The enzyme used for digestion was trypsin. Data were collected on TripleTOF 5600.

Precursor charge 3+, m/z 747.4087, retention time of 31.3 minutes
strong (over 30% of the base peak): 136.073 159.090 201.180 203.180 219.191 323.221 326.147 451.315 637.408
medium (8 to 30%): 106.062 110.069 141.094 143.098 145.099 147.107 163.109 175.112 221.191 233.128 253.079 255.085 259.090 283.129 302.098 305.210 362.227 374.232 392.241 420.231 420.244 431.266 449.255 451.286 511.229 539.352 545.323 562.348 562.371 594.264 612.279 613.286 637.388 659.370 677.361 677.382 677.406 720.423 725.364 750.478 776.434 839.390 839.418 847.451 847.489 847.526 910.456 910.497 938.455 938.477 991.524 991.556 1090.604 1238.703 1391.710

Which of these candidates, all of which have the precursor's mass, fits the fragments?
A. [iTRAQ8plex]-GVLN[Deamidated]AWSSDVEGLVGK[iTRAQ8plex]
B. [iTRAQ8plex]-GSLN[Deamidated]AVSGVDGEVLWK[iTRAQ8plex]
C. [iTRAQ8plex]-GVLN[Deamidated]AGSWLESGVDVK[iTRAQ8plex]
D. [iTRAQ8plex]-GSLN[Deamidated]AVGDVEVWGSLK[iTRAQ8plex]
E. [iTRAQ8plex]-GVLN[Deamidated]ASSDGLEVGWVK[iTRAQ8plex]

The answer is B. Matched b and y ions: 3 for A, 10 for B, 4 for C, 5 for D and 4 for E.

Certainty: very strong
Peak labels: 451.315 is y1, 637.388 is y2, 750.478 is y3, 362.227 is b1, 562.348 is b3, 677.382 is b4, 847.489 is b6, 991.524 is b8, 1090.604 is b9, 1391.710 is b12, 659.370 is b4-18, 302.098 is int. DGE, 159.090 is Imm-W, 305.210 is cleaved tag